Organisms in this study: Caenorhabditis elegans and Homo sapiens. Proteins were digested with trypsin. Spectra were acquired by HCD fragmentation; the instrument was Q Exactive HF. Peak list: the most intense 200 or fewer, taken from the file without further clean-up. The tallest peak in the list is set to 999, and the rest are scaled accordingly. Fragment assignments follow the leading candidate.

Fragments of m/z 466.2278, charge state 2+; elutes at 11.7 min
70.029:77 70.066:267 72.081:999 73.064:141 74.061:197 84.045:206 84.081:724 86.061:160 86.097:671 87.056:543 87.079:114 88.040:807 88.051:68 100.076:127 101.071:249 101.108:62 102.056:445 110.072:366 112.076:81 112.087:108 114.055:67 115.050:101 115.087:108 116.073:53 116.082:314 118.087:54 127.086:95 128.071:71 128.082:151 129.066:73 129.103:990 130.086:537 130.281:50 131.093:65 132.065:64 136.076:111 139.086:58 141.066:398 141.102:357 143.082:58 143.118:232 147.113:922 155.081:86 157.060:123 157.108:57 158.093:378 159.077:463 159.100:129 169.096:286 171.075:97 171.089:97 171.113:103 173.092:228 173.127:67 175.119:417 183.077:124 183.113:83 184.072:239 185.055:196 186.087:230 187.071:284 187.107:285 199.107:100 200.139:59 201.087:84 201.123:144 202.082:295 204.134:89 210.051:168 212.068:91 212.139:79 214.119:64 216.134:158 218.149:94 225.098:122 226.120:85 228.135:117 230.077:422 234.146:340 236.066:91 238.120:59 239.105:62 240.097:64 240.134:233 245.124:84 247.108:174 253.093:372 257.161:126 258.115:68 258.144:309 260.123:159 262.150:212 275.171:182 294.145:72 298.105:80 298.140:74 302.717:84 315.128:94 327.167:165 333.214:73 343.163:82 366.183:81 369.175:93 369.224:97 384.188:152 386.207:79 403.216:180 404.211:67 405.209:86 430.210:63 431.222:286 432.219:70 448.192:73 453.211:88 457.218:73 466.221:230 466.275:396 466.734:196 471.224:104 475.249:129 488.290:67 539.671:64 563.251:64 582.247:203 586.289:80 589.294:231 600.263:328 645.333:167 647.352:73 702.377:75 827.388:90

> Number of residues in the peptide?
Length: 8 residues.

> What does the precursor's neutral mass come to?
Computed: 930.441 Da. Method: (m/z − 1.00728) × 2.

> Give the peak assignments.
147.11: y1 +K
275.17: y2 +Q
404.21: y3 +E
475.25: y4 +A
589.29: y5 +N
702.38: y6 +L
230.08: b2 +ND
343.16: b3 +L
129.10: y1-18
130.09: y1-17
257.16: y2-18
258.14: y2-17
386.21: y3-18
212.07: b2-18
87.06: a1
202.08: a2
457.22: prec-18^2
315.13: internal-NAE
84.05: E-18 immonium
84.08: K-17 immonium
86.10: L/I immonium
88.04: D immonium
101.07: Q immonium
101.11: K immonium
102.06: E immonium

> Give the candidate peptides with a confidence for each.
NDLNAEQK (very high, 99%)